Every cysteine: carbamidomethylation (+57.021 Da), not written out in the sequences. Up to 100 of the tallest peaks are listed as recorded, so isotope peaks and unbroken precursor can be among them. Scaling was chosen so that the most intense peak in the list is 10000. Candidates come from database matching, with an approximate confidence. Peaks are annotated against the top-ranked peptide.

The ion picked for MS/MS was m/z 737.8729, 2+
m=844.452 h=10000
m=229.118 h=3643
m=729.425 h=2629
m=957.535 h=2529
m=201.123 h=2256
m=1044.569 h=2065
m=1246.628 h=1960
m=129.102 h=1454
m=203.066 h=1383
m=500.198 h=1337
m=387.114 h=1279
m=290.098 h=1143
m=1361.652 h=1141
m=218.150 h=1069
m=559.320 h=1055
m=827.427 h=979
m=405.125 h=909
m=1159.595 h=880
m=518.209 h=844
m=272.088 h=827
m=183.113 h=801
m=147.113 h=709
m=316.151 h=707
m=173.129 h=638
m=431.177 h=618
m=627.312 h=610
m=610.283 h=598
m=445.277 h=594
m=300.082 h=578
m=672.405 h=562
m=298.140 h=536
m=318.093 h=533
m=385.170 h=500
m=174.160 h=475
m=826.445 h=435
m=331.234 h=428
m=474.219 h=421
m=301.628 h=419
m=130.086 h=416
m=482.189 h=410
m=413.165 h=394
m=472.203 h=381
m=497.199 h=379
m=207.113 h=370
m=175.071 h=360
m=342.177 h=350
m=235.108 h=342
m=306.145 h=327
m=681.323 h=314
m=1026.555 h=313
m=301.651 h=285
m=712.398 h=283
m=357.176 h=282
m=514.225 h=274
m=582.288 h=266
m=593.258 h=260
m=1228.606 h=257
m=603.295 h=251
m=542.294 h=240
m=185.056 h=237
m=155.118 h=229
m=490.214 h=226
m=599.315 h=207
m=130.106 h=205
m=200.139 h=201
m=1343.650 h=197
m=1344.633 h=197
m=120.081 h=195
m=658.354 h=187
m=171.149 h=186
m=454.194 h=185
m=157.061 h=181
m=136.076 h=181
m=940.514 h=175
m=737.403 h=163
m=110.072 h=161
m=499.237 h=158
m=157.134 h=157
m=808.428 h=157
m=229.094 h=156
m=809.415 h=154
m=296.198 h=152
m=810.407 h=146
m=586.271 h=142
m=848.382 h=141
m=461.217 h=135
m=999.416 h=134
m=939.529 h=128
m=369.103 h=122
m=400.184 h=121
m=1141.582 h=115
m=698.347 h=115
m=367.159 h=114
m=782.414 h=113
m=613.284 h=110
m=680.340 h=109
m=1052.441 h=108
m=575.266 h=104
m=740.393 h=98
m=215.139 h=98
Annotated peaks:
- y1-H2O, 129.102
- y1-NH3, 130.086
- y1-H2O isotope, 130.106
- y1, 147.113
- internal DS-CO, 175.071
- internal DS-H2O, 185.056
- y2-H2O, 200.139
- a2, 201.123
- internal DS, 203.066
- y2, 218.150
- internal NN, 229.094
- b2, 229.118
- internal SDS-H2O, 272.088
- internal SDS, 290.098
- b3-H2O, 298.140
- internal DSD-H2O, 300.082
- b3, 316.151
- internal DSD, 318.093
- y3, 331.234
- internal LNN, 342.177
- internal N[Deamidated]GLN, 400.184
- internal DSDS, 405.125
- b4-H2O, 413.165
- b4, 431.177
- y4, 445.277
- a5, 490.214
- b5-H2O, 500.198
- b5, 518.209
- y5-NH3, 542.294
- y5, 559.320
- b6-H2O, 613.284
- y6, 672.405
- y7-NH3, 712.398
- y7, 729.425
- y8-NH3, 827.427
- y8, 844.452
- y9-NH3, 940.514
- y9, 957.535
- y10-H2O, 1026.555
- y10, 1044.569
- y11-H2O, 1141.582
- y11, 1159.595
- y12-H2O, 1228.606
- y12, 1246.628
- y13-H2O, 1343.650
- y13-NH3, 1344.633
- y13, 1361.652
Match: IDSDSLN[Deamidated]GLNNLAK
Confidence: confident
Could also be: none found
Mods: deamidation on N7; Monoisotopic mass: 1473.7311 Da; Matched intensity: 76%; Backbone bonds with an ion: 13 of 13; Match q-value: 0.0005; Protein: Decorin (dcn.L, Q66J59); Neutral mass: 1473.731 Da

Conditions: Source organism: Xenopus laevis. Sample conditions: material: calvaria bone (frontoparietal); time: stage NF60 (metamorphic tadpole). enzyme=trypsin. Analysis was carried out on Q Exactive HF-X. Where isotope peaks gave a fragment's charge, it was converted to its singly charged m/z.